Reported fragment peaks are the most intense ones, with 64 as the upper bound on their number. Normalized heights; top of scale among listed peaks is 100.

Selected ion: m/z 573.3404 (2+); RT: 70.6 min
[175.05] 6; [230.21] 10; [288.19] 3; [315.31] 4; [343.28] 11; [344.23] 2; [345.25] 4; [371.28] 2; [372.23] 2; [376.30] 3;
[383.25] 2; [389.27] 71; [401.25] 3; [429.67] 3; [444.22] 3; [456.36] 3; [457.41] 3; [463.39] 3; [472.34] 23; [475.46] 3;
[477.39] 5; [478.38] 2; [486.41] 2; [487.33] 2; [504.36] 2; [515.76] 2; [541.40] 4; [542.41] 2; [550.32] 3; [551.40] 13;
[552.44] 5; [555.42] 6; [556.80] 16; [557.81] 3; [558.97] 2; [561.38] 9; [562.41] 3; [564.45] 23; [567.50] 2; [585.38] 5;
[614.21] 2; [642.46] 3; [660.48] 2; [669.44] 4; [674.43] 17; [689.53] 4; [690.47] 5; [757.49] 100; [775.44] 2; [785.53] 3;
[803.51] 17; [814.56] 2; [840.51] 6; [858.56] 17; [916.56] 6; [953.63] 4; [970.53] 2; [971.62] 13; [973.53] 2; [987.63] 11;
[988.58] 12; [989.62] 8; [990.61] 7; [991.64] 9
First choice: (+229.16)-IEIGDTIR
Match confidence: 0.99
PTMs: a TMT 6/10/11-plex tag on the N-terminus
Chemical formula: C47[13C]4H89N12[15N]O16
Explained intensity: 65%
Cleavages seen: 7 of 7
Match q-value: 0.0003
Protein match: CST complex subunit STN1 (STN1, Q9H668)
Residues: 126-133
Order taken from the database: none
Peak annotations: y1+ at 175.05; y2+ at 288.19; a1+ at 315.31; b1+ at 343.28; y3-H2O+ at 371.28; y3+ at 389.27; b2+ at 472.34; y4-H2O+ at 486.41; y4-NH3+ at 487.33; y4+ at 504.36; y5+ at 561.38; y5+ isotope at 562.41; parent-H2O++ at 564.45; b3-H2O+ at 567.50; b3+ at 585.38; b4+ at 642.46; y6+ at 674.43; b5+ at 757.49; y7-H2O+ at 785.53; y7+ at 803.51; b6-H2O+ at 840.51; b6+ at 858.56; b7-H2O+ at 953.63; b7+ at 971.62

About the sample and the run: This sample is of Homo sapiens origin. Sample details: run type: fraction series; strain: Jurkat; material: cells; health: T-cell acute lymphoblastic leukemia cell line; time: 4 hours; tmt channels: vehicle (DMSO) x3, ALV1 1 µM, ALV2 1 µM; fraction: 23. Protease: trypsin. Recorded with CID fragmentation (instrument: Orbitrap Fusion Lumos). Fragment tolerance: 0.5 m/z.